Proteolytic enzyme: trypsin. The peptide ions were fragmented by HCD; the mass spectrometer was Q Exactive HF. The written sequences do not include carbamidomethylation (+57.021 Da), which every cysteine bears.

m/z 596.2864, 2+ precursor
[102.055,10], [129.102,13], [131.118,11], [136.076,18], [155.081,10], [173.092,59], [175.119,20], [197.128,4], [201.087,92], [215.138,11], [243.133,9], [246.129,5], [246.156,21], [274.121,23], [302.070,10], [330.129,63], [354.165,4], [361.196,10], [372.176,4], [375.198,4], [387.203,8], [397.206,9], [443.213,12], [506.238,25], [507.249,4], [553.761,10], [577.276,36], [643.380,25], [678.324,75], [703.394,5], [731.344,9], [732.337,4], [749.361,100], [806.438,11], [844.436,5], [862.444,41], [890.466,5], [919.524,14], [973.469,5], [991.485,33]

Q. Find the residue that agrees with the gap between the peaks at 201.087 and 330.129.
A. Observed 129.042, residue mass 129.043, matched to glutamate (E).

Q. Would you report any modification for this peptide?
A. No modifications to list.

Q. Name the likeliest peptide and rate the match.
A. AEELATAMEAR
Certainty: high, 99%
Other contenders: none found

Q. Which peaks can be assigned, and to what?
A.
y7: 749.361
b2: 201.087
y6: 678.324
b3: 330.129
a2: 173.092
y8: 862.444
y5: 577.276
y9: 991.485
y4: 506.238
y2: 246.156
y1: 175.119
b4: 443.213
int. EL-CO: 215.138
imm(E): 102.055
y7-H2O: 731.344
int. EL: 243.133
y8-H2O: 844.436
y9-H2O: 973.469
y3: 375.198
y7-NH3: 732.337
int. EEL: 372.176
int. EEL-H2O: 354.165

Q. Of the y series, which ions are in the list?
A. y1, y2, y3, y4, y5, y6, y7, y8 and y9.